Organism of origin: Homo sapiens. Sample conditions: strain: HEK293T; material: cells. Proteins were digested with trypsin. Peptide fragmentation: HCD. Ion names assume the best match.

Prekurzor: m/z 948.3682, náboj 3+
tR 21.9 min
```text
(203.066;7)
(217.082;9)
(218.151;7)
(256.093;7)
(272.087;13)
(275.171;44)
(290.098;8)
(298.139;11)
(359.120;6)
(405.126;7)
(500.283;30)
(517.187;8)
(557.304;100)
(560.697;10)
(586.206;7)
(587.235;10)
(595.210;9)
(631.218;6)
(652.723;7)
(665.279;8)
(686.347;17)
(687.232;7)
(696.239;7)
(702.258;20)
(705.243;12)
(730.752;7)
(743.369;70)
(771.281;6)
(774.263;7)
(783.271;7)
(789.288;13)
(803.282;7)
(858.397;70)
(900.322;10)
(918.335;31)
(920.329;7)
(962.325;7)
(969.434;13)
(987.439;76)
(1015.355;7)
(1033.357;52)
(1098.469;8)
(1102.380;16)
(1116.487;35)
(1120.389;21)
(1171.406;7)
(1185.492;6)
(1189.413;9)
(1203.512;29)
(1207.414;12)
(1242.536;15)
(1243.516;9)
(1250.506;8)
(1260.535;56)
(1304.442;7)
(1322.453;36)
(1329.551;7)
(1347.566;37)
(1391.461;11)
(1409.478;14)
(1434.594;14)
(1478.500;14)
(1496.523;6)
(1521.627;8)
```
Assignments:
218.151,y2 +AK
275.171,y3 +G
500.283,y5 +PQ
557.304,y6 +G
686.347,y7 +E
743.369,y8 +G
858.397,y9 +D
987.439,y10 +E
1116.487,y11 +E
1203.512,y12 +S
1260.535,y13 +G
1347.566,y14 +S
1434.594,y15 +S
1521.627,y16 +S
298.139,b3 +APE
587.235,b6 +SSD
702.258,b7 +D
789.288,b8 +S
918.335,b9 +E
1033.357,b10 +D
1120.389,b11 +S
1207.414,b12 +S
1322.453,b13 +D
1409.478,b14 +S
1496.523,b15 +S
969.434,y10-H2O
1098.469,y11-H2O
1185.492,y12-H2O
1242.536,y13-H2O
1243.516,y13-NH3
1329.551,y14-H2O
665.279,y14-H2O^2
771.281,b8-H2O
900.322,b9-H2O
1015.355,b10-H2O
1102.380,b11-H2O
1189.413,b12-H2O
1304.442,b13-H2O
1391.461,b14-H2O
1478.500,b15-H2O
203.066,int SD
217.082,int ES
272.087,int SSD-H2O
290.098,int SSD
359.120,int DGEG
405.126,int SSDD
631.218,int PESSDD
Sequences that fit:
1) APESSDDSEDSSDSSSGSEEDGEGPQGAK - likely, 75%
2) PAESSDDSEDSSDSSSGSEEDGEGPQGAK - unlikely, 25%
Precursor neutral mass: 2842.083 Da